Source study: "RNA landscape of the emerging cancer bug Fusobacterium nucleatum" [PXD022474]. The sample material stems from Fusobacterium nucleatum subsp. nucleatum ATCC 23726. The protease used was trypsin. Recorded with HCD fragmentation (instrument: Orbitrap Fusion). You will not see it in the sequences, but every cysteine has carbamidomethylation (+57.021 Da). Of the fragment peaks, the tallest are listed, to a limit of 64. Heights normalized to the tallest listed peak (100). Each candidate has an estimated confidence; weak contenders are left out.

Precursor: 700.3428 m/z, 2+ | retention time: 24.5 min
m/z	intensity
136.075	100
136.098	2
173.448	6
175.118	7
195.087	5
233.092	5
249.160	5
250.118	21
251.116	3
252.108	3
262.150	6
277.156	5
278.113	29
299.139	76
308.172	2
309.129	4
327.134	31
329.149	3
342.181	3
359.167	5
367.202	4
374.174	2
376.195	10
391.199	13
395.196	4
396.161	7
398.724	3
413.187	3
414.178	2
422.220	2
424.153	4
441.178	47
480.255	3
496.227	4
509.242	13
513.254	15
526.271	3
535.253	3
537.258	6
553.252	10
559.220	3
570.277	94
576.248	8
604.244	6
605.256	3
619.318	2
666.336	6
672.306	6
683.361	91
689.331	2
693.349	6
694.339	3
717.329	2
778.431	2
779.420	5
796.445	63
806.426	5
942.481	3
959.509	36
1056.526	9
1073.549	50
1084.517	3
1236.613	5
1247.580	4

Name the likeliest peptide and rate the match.
YYNYLIGHNSR
ID confidence: very high

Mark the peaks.
- imm Y, 136.075
- y1, 175.118
- internal GH, 195.087
- internal YL-CO, 249.160
- internal YN-CO, 250.118
- internal HN, 252.108
- y2, 262.150
- internal YL, 277.156
- internal YN, 278.113
- a2, 299.139
- internal IGH, 308.172
- internal GHN, 309.129
- b2, 327.134
- y6^2, 342.181
- y3-NH3, 359.167
- y3, 376.195
- internal NYL, 391.199
- internal GHNS, 396.161
- y7^2, 398.724
- a3, 413.187
- b3-NH3, 424.153
- b3, 441.178
- y8^2, 480.255
- y4-NH3, 496.227
- y4, 513.254
- y5-NH3, 553.252
- y5, 570.277
- a4, 576.248
- b4, 604.244
- y6-NH3, 666.336
- y6, 683.361
- a5, 689.331
- b5, 717.329
- y7-H2O, 778.431
- y7-NH3, 779.420
- y7, 796.445
- y8-NH3, 942.481
- y8, 959.509
- y9-NH3, 1056.526
- y9, 1073.549
- y10, 1236.613

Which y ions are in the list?
y1, y2, y3, y4, y5, y6, y7, y8, y9 and y10.

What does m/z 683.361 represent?
The m/z 683.361 peak is y6, meaning the last 6 residues (IGHNSR), charge 1+.

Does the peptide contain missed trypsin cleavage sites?
No, none.